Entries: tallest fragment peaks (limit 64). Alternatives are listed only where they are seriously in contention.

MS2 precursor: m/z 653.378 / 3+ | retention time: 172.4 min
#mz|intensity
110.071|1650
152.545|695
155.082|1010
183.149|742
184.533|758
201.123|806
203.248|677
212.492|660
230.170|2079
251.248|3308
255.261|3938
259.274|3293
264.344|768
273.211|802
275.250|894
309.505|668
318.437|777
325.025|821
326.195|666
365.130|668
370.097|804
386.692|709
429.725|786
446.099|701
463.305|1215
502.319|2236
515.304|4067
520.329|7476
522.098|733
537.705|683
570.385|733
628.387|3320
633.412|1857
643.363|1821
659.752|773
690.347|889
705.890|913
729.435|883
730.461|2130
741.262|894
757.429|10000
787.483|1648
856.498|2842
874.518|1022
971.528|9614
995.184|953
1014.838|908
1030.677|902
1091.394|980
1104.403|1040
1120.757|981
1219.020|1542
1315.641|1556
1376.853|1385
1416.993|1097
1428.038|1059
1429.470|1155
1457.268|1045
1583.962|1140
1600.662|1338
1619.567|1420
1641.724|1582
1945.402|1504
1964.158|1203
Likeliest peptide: (tmt)-AVDLEVDLSGPLGSK(tmt)
Confidence: 99%
Modifications: a TMT 6/10/11-plex tag on the N-terminus and a TMT 6/10/11-plex tag on K15
Molecular formula: C81[13C]8H150N18[15N]2O28
Explained intensity: 49%
Bonds covered: 11 of 14
Observed mass: 1957.112 Da
Residues whose order the peaks leave open: A1-D3, S14-K15
Peak assignments:
mz,ion
463.305,y(2) +SK(tmt)
520.329,y(3) +G
633.412,y(4) +L
730.461,y(5) +P
787.483,y(6) +G
874.518,y(7) +S
515.304,b(3) +(tmt)-AVD
628.387,b(4) +L
757.429,b(5) +E
856.498,b(6) +V
971.528,b(7) +D
502.319,y(3)-H2O
273.211,a(1)
729.435,a(5)
155.082,int(GP)
201.123,int(LS)
230.170,intact tag

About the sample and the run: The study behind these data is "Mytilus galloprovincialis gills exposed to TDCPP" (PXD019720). The origin of the sample is Mytilus galloprovincialis. The sample was digested using trypsin. Data acquired on LTQ Orbitrap Elite.